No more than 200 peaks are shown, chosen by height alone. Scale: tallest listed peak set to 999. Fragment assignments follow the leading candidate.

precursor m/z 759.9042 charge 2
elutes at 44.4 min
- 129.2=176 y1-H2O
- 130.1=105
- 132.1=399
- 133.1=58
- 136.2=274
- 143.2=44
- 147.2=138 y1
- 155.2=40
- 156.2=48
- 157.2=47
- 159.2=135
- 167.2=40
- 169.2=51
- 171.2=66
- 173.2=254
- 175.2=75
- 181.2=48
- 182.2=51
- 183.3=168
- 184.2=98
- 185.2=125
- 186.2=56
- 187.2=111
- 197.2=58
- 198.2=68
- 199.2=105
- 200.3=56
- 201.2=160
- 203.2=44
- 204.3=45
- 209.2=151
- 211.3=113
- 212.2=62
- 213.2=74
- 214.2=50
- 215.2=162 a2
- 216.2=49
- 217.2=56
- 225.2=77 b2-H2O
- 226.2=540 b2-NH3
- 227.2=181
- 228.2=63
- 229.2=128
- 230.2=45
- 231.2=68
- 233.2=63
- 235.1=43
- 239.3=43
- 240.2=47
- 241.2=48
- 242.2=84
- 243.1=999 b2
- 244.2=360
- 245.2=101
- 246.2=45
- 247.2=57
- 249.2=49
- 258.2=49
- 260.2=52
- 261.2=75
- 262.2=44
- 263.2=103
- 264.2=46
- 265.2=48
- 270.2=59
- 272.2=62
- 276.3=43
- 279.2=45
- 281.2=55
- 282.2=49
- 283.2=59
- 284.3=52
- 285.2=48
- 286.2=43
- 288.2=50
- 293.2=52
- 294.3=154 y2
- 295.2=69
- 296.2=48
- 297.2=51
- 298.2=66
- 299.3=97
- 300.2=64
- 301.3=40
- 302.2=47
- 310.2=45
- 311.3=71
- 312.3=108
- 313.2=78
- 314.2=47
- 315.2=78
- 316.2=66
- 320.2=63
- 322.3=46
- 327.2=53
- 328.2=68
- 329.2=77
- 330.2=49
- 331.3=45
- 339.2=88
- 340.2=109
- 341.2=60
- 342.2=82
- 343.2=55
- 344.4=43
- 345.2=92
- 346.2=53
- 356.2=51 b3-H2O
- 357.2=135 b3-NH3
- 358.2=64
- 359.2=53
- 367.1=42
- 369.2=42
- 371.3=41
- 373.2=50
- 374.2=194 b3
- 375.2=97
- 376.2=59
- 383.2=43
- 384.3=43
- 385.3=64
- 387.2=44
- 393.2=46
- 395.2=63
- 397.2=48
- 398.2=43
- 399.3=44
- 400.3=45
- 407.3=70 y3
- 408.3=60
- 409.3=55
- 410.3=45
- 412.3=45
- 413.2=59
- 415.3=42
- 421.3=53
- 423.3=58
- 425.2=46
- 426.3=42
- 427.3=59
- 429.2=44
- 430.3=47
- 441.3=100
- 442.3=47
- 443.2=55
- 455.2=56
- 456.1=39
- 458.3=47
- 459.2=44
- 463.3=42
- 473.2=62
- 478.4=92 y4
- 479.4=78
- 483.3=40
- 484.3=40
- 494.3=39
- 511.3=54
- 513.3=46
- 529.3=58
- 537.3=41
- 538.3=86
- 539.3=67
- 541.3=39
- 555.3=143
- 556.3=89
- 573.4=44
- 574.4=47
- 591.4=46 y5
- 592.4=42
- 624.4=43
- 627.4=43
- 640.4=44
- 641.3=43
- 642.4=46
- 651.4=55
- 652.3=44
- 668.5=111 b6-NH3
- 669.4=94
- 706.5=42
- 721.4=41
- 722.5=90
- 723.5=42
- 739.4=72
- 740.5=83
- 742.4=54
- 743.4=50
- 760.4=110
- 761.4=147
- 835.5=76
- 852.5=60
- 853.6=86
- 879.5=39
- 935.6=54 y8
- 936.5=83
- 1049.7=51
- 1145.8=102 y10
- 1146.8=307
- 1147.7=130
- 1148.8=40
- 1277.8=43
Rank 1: NQMPLTENIALFK
Probability correct: 99%
PTMs: none
Chemical formula: C68H111N17O20S
Calculated mass: 1517.7912 Da
Intensity explained: 19%
Bond coverage: 8 of 12
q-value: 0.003
Protein: Integrin beta (LOC724950, A0A7M7M1H3)
Taxon: Apis mellifera
Measured neutral mass: 1517.794 Da
Order taken from the database: N1-Q2, P4-L5, T6-N8

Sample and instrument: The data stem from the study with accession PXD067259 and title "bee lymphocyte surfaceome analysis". Organism(s): Apis mellifera. The sample: material: hemocytes; extract: cell-surface tryptic shaving peptides. Enzymatic digestion was performed using trypsin. Instrument used: Orbitrap Exploris 240. Fragmentation used: HCD. The fragment scans are low resolution (about ±0.5 m/z).